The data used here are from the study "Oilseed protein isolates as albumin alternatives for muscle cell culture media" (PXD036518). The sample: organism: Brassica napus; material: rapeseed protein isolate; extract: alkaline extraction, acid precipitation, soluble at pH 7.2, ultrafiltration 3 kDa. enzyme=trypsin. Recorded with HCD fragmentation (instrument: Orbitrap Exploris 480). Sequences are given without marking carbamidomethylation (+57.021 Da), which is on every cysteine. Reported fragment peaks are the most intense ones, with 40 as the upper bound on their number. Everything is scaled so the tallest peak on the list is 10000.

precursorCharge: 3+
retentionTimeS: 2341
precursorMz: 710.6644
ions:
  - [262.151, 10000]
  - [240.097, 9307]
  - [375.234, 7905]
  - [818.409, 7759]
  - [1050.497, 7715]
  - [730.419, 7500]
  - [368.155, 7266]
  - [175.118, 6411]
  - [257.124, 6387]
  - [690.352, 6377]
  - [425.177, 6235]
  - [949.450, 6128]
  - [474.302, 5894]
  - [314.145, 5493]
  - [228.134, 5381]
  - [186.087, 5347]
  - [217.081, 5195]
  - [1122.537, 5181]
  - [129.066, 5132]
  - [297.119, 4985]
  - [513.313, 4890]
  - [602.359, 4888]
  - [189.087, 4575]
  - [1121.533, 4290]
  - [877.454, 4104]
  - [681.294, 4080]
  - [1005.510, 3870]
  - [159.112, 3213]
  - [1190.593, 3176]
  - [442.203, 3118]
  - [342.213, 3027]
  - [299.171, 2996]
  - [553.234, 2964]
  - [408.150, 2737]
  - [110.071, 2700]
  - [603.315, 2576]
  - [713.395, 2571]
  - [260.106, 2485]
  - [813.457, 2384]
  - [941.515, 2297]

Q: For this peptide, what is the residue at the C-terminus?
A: Arginine (R).

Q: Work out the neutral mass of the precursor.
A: 2128.971 Da; that is (m/z − 1.00728) times 3.

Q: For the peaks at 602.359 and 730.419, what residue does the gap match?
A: The gap equals 128.060 and corresponds to glutamine (Q), which has a residue mass of 128.059.

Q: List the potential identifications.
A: (pyro)-QQQGQQMQGQQM(ox)QQVISR (confident)

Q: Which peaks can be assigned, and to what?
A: y1 at 175.118, QG internal at 186.087, QV internal at 228.134, b2 at 240.097, QQ internal at 257.124, QM internal at 260.106, y2 at 262.151, QQG internal at 314.145, b3 at 368.155, y3 at 375.234, b4-NH3 at 408.150, b4 at 425.177, QQGQ internal at 442.203, y4 at 474.302, b5 at 553.234, y5 at 602.359, b6 at 681.294, y6-NH3 at 713.395, y6 at 730.419, y7-CH4SO at 813.457, y7 at 877.454, y8-CH4SO at 941.515, y8 at 1005.510, y10 at 1190.593

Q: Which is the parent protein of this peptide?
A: Napin embryo-specific (P09893, Brassica napus), residues 137 to 154; it is shared, with other genes numbering 3.

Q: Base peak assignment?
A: m/z 262.151 is assigned as y2, that is, the last 2 residues (SR), charge 1+.